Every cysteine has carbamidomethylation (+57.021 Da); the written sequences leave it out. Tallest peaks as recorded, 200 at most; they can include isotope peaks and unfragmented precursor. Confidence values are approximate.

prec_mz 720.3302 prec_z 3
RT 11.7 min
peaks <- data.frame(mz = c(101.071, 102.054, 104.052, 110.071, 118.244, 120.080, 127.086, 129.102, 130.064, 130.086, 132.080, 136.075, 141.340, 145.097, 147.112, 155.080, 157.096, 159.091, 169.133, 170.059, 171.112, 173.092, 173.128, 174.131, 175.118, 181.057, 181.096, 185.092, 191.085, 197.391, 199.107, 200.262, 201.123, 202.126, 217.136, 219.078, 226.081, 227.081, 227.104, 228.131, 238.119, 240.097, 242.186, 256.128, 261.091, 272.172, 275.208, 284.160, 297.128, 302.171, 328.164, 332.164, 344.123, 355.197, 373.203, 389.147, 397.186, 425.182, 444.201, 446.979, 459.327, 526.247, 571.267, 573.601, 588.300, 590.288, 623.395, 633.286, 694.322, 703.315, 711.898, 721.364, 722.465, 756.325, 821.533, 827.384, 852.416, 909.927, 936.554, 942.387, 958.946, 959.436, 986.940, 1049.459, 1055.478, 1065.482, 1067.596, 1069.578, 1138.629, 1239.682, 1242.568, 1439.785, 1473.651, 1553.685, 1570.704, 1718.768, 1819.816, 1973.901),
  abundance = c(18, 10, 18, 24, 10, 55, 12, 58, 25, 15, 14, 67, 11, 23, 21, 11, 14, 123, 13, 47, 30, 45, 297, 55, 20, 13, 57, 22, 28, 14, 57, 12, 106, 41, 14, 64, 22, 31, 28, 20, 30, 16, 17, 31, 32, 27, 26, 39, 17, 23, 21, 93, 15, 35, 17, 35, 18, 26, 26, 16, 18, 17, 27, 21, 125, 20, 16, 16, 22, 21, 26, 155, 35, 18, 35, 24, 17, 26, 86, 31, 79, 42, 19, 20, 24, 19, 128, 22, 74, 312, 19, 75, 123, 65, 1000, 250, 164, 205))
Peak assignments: 120.08 imm(F); 136.08 imm(Y); 159.09 imm(W); 175.12 y1; 238.12 int. GPT-H2O; 256.13 int. GPT; 272.17 y2; 571.27 b5-H2O; 588.30 y4; 703.32 y5; 909.93 y16^2; 986.94 y18^2; 1065.48 y9; 1473.65 y13; 1553.69 b15-H2O; 1570.70 y14
Ranking:
1. WGPTFPSSYAGFSADCRPR (90%)
PTMs: only the fixed ones | Calculated mass: 2157.9691 Da | Cleavages seen: 9 of 18 | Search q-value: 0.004 | Observed mass: 2157.969 Da

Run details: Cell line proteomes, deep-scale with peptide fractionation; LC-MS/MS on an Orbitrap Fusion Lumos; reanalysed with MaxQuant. Proteins were subjected to digestion with trypsin. Spectra were acquired on Orbitrap Fusion Lumos.